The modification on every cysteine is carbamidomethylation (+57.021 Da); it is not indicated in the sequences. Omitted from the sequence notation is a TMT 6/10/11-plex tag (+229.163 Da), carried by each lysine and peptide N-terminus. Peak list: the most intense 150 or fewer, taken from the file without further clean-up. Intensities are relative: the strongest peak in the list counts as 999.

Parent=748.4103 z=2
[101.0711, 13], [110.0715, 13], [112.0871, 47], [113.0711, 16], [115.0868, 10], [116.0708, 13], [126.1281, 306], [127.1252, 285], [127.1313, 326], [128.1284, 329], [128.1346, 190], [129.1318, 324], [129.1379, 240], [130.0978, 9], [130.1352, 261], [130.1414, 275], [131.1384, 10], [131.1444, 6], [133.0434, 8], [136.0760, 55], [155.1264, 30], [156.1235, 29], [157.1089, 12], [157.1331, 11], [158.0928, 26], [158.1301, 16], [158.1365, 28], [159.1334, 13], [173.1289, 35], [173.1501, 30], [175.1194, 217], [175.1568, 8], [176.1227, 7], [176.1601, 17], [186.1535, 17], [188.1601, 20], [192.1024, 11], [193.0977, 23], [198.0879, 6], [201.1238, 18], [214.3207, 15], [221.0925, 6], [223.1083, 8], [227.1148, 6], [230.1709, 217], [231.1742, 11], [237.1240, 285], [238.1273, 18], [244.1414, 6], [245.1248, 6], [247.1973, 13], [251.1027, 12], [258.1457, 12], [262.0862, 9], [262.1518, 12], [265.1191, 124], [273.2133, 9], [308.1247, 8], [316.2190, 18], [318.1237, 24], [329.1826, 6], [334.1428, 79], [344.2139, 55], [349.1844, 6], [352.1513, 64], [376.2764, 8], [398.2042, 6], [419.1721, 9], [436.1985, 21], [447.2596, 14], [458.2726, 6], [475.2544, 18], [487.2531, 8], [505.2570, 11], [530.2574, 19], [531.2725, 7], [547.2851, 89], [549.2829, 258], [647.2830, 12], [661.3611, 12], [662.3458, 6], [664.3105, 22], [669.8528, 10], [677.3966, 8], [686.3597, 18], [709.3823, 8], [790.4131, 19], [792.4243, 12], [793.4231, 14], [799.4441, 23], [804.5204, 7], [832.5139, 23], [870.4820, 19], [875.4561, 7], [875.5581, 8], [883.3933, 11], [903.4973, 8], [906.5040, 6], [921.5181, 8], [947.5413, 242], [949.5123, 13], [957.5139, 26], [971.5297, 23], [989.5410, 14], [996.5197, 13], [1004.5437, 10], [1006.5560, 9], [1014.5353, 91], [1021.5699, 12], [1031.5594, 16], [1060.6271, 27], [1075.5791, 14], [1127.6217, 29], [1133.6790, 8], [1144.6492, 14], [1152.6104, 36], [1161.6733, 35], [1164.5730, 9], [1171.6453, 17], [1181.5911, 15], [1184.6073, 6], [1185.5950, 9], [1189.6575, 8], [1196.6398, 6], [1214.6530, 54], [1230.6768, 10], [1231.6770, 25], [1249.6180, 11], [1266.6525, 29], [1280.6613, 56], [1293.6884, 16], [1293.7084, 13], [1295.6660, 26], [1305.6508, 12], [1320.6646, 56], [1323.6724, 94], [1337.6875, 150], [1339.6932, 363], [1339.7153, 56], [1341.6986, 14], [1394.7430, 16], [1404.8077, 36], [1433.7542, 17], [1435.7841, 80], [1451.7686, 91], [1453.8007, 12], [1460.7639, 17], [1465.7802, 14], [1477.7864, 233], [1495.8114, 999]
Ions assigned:
175.1194: y1 +R
436.1985: y3 +TC
549.2829: y4 +L
664.3105: y5 +D
1021.5699: y6 +K
1152.6104: y7 +M
344.2139: b1 +N
475.2544: b2 +M
832.5139: b3 +K
947.5413: b4 +D
1060.6271: b5 +L
1161.6733: b6 +T
661.3611: b7²⁺ +C
157.1089: y1-H2O
158.0928: y1-NH3
318.1237: y2-NH3
419.1721: y3-NH3
531.2725: y4-H2O
647.2830: y5-NH3
1004.5437: y6-NH3
1144.6492: b6-NH3
316.2190: a1
447.2596: a2
804.5204: a3
1133.6790: a6
1495.8114: precursor
112.0871: imm R-NH3
133.0434: imm C(cam)
230.1709: tag ion
126.1281: reporter
127.1252: reporter
127.1313: reporter
128.1284: reporter
128.1346: reporter
129.1318: reporter
129.1379: reporter
130.1352: reporter
130.1414: reporter
131.1384: reporter
131.1444: reporter
176.1227: y1 M+1
231.1742: tag ion M+1
Matches:
1. NMKDLTCR, 99%
Formula: C56[13C]8H112N16[15N]2O18S2; Monoisotopic mass: 1494.8052 Da; Error: +0.5 ppm; Share of listed intensity explained: 60%; Bonds covered: 7 of 7; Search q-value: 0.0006; Protein match: Cytokine receptor-like factor 1 (CRLF1, O75462); Taxon: Homo sapiens; Order not shown by the fragments: none

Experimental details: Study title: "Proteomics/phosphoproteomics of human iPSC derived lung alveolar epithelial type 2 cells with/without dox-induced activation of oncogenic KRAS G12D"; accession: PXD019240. organism=Homo sapiens. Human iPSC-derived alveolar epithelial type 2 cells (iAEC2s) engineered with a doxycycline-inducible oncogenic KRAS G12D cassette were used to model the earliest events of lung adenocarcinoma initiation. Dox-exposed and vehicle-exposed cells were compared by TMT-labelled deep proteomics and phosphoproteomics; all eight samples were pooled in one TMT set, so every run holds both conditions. Conditions of this sample: strain: iPSC line with NKX2-1 GFP and SFTPC tdTomato reporters; material: iPSC-derived alveolar epithelial type 2 cells; genotype: doxycycline-inducible KRAS G12D in AAVS1; extract: whole proteome; tmt mix: doxycycline vs vehicle. The protein sample was treated with trypsin for digestion. The mass spectrometer was Q Exactive HF-X. The peak lists were processed by MaxQuant, which moves fragments of known charge to their 1+ m/z.